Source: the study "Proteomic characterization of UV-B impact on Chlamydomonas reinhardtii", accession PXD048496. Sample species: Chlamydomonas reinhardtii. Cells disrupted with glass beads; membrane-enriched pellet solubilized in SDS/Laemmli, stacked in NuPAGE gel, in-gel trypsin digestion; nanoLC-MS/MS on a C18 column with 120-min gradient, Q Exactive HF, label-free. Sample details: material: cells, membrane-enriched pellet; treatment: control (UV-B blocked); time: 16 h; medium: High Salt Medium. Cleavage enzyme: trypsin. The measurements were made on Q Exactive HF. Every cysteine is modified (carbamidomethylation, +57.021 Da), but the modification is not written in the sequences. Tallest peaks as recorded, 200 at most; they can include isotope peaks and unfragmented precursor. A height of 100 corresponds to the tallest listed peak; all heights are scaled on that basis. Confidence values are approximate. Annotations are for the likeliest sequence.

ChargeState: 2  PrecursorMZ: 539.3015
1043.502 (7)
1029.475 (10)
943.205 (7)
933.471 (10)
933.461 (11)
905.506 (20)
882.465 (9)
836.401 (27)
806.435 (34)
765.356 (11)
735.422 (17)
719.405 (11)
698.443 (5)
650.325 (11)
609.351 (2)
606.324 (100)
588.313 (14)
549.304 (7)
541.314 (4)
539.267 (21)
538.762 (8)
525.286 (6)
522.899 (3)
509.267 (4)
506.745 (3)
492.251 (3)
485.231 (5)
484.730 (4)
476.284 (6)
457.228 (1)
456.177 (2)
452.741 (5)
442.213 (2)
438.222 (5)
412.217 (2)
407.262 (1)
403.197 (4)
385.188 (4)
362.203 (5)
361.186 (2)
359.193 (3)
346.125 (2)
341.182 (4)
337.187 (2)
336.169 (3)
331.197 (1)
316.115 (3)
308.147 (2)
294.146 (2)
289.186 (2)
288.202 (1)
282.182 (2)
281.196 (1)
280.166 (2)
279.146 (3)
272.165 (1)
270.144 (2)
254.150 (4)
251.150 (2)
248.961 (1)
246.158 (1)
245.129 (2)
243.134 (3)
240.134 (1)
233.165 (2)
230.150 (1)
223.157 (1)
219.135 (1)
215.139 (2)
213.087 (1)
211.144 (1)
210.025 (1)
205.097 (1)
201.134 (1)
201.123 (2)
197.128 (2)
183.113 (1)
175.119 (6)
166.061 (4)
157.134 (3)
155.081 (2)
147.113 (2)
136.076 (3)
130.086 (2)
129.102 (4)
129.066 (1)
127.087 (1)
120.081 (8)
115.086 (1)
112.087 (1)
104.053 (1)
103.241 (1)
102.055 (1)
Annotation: y6 = 606.324, y8 = 806.435, y9 = 905.506, y6-H2O = 588.313, y7 = 719.405, F immonium = 120.081, y4 = 362.203, int(PFGT) = 403.197, b3-H2O = 254.150, y5 = 509.267, y1-H2O = 129.102, b4-H2O = 341.182, y5-NH3 = 492.251, b4 = 359.193, int(TV) = 201.123, int(PF) = 245.129, y1 = 147.113, y1-NH3 = 130.086, b2-H2O = 155.081, a4 = 331.197, int(TV-H2O) = 183.113, int(LP) = 211.144, b3 = 272.165, int(FG) = 205.097
Match: ATVSLPFGTGK (confidence 99%)
Modifications: none | Chemical formula: C49H80N12O15 | Theoretical neutral mass: 1076.5866 Da | Explained intensity: 45% | From protein: Ribosomal protein (CHLRE_02g088900v5, A8I8Z4) | Location: 121-131 | Species: Chlamydomonas reinhardtii | Order not shown by the fragments: A1-T2, G8-G10